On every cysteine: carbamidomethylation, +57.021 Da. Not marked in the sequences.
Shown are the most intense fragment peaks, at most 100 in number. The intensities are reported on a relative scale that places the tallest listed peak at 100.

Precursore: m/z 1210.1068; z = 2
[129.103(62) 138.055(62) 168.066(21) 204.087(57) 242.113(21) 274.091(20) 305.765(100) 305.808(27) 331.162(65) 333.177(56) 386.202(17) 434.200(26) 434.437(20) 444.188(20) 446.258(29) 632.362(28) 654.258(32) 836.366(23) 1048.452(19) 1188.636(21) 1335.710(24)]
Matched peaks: 242.113 b3-H2O; 331.162 b4; 333.177 y3; 444.188 b5-H2O; 446.258 y4; 632.362 y6; 1188.636 y11; 1335.710 y12
Proposed peptide: STAAMSTYTGIFTDQVLSVLKGE
Confidence: highly likely
Mods: none | Formula: C106H171N25O37S | Monoisotopic mass: 2418.1988 Da | Matched intensity: 35% | Backbone bonds with an ion: 6 of 22 | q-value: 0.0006 | Cleavage: one end was not made by the enzyme | Order not shown by the fragments: S1-A4, M5-I11, T13-L17, S18-V19, K21-E23

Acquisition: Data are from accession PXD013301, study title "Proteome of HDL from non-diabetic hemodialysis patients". organism=Homo sapiens. The study characterises the protein composition of HDL particles isolated from plasma of non-diabetic hemodialysis patients and compares it with HDL from healthy potential kidney donors. Label-free quantification identifies HDL proteins that are more or less abundant in hemodialysis patients. Sample conditions: material: HDL from plasma; clinical group: hemodialysis, non-diabetic. The protease here was trypsin. These spectra were measured on Q Exactive.